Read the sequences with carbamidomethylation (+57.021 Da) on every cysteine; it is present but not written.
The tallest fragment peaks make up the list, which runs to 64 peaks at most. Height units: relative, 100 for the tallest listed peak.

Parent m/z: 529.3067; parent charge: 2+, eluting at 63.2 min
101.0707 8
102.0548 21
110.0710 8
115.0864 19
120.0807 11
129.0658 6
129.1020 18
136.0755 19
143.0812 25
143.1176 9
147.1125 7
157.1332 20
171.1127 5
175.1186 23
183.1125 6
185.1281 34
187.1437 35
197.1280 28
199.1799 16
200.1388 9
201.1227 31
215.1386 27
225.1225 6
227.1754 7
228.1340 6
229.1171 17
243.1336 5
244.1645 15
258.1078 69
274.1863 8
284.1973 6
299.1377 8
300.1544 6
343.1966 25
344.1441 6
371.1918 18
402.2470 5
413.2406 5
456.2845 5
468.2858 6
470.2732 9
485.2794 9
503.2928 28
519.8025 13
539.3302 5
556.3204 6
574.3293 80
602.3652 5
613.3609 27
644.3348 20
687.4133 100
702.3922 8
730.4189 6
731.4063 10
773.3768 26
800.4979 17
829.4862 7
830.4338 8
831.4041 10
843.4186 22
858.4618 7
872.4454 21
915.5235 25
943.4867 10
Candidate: AADILATQVR, probability 99%
Mods: none
Calculated mass: 1056.5928 Da
Error: +5.8 ppm
Measured neutral mass: 1056.599 Da
Residues the ladder does not order: none
Identified fragments:
101.0707 8 Q immonium
102.0548 21 ?
110.0710 8 ?
115.0864 19 a2
120.0807 11 ?
129.0658 6 ?
129.1020 18 ?
136.0755 19 ?
143.0812 25 b2
143.1176 9 ?
147.1125 7 ?
157.1332 20 ?
171.1127 5 ?
175.1186 23 y1
183.1125 6 ?
185.1281 34 ?
187.1437 35 ?
197.1280 28 ?
199.1799 16 ?
200.1388 9 ?
201.1227 31 ?
215.1386 27 ?
225.1225 6 ?
227.1754 7 ?
228.1340 6 ?
229.1171 17 ?
243.1336 5 ?
244.1645 15 ?
258.1078 69 b3
274.1863 8 y2
284.1973 6 ?
299.1377 8 ?
300.1544 6 int ADI
343.1966 25 a4
344.1441 6 ?
371.1918 18 b4
402.2470 5 y3
413.2406 5 int ADIL
456.2845 5 ?
468.2858 6 ?
470.2732 9 ?
485.2794 9 y4-H2O
503.2928 28 y4
519.8025 13 ?
539.3302 5 ?
556.3204 6 y5-H2O
574.3293 80 y5
602.3652 5 ?
613.3609 27 ?
644.3348 20 ?
687.4133 100 y6
702.3922 8 ?
730.4189 6 ?
731.4063 10 ?
773.3768 26 ?
800.4979 17 y7
829.4862 7 ?
830.4338 8 ?
831.4041 10 ?
843.4186 22 ?
858.4618 7 ?
872.4454 21 ?
915.5235 25 y8
943.4867 10 ?

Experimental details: The protein sample was treated with trypsin for digestion. How were the spectra acquired? On Orbitrap Exploris 480, using HCD.